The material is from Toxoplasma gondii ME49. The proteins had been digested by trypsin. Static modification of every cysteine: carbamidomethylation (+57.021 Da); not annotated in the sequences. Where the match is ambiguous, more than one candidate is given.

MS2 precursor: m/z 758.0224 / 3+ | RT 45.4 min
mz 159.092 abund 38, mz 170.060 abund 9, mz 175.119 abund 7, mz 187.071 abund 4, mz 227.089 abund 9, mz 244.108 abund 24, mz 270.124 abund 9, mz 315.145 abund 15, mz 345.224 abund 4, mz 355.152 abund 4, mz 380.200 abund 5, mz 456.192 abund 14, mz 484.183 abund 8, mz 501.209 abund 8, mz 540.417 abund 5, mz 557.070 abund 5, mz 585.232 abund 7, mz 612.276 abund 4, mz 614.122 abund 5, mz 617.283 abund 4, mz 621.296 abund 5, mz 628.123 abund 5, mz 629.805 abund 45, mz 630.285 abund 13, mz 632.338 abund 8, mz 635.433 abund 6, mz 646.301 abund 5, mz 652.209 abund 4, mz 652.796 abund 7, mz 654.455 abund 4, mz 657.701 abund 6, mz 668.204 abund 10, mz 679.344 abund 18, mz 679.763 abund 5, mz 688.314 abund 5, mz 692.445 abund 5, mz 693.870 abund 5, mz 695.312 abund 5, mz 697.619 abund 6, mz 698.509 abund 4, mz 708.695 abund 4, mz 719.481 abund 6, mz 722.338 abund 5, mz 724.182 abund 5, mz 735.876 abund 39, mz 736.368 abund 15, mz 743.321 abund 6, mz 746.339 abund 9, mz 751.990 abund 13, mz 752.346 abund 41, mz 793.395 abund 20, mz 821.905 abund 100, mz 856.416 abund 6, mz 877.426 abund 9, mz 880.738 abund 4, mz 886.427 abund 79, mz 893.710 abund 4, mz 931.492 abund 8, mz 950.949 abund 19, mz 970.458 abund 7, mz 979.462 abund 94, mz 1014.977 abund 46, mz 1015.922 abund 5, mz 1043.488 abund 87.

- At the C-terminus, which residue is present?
  R, that is, arginine.

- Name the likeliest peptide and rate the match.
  {"WGAGEEGDLVPASEDREEGLR": 0.99}

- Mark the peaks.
  159.092  immonium W
175.119  y1
187.071  internal-GE
244.108  b2
315.145  b3
345.224  y3
501.209  b5
621.296  y11-NH3(2+)
629.805  y11(2+)
679.344  y12(2+)
735.876  y13(2+)
752.346  prec-NH3(3+)
793.395  y14(2+)
821.905  y15(2+)
877.426  y16-H2O(2+)
886.427  y16(2+)
950.949  y17(2+)
970.458  y18-H2O(2+)
979.462  y18(2+)
1014.977  y19(2+)
1043.488  y20(2+)

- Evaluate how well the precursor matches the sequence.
  Using the theoretical m/z of 758.0207, one obtains an error of +2.2 ppm.

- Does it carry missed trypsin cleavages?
  Missed cleavage count: 1; located after R16.

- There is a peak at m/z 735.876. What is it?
  m/z 735.876 = y13(2+); the last 13 residues (LVPASEDREEGLR), charge 2+.

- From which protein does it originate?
  Uncharacterized protein (TGME49_214140, S8EW31), residues 1192 to 1212.